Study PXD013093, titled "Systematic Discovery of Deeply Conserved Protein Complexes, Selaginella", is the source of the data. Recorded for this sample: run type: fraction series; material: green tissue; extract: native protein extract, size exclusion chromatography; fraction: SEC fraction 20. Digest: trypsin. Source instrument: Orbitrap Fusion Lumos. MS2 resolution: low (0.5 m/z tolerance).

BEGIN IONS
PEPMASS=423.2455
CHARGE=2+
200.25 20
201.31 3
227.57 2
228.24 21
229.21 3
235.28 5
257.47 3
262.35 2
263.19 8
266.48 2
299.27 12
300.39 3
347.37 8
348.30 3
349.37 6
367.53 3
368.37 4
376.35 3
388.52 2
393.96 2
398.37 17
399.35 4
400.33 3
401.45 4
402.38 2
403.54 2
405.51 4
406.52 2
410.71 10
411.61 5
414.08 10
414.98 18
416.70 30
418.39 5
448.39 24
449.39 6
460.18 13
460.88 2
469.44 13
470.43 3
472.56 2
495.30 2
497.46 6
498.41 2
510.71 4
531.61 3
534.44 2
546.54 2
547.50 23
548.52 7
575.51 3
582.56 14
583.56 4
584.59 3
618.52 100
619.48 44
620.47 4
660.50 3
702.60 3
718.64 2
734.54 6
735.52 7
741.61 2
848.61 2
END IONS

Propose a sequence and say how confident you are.
NIAVVSSR - very high

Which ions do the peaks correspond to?
a2+ 200.25
b2+ 228.24
y2+ 262.35
b3+ 299.27
y3+ 349.37
b4+ 398.37
b4+ M+1 399.35
y4+ 448.39
y4+ M+1 449.39
a5+ 469.44
b5+ 497.46
b5+ M+1 498.41
y5+ 547.50
y5+ M+1 548.52
y6+ 618.52
y6+ M+1 619.48

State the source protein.
Glyceraldehyde-3-phosphate dehydrogenase (SELMODRAFT_271457, D8SCB0), residues 136 to 143.

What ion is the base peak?
The peak at m/z 618.52 is assigned to y6+, which represents the last 6 residues (AVVSSR), charge 1+.

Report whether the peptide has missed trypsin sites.
None were missed.

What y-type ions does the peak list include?
y2, y3, y4, y5 and y6.